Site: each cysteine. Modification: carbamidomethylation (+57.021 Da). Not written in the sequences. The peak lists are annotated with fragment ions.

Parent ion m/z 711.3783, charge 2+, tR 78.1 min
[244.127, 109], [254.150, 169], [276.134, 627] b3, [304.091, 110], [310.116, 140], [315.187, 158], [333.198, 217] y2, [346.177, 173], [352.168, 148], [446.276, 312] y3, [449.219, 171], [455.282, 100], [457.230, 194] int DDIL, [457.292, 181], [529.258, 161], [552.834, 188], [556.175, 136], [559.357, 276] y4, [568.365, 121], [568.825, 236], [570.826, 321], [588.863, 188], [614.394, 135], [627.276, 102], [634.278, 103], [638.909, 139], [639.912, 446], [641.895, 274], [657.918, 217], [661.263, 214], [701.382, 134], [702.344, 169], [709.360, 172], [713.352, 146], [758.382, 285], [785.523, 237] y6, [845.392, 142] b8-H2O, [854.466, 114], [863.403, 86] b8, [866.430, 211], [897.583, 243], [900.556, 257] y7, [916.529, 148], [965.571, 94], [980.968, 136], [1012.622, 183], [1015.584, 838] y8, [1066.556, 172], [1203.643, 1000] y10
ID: AFGMDDILLLWK
Assignment confidence: 0.99
Also possible: none
Modified residues: none
Mass error: -0.3 ppm
Share of listed intensity explained: 39%
Bond coverage: 8 of 11
Measured neutral mass: 1420.742 Da
Residues the ladder does not order: A1-F2, W11-K12

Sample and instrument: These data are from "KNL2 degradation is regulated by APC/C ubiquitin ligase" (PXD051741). Species of origin: Arabidopsis thaliana. The sample: extract: IgG bead affinity purification, in-gel tryptic digest. The protease here was trypsin. For these measurements the instrument was maXis.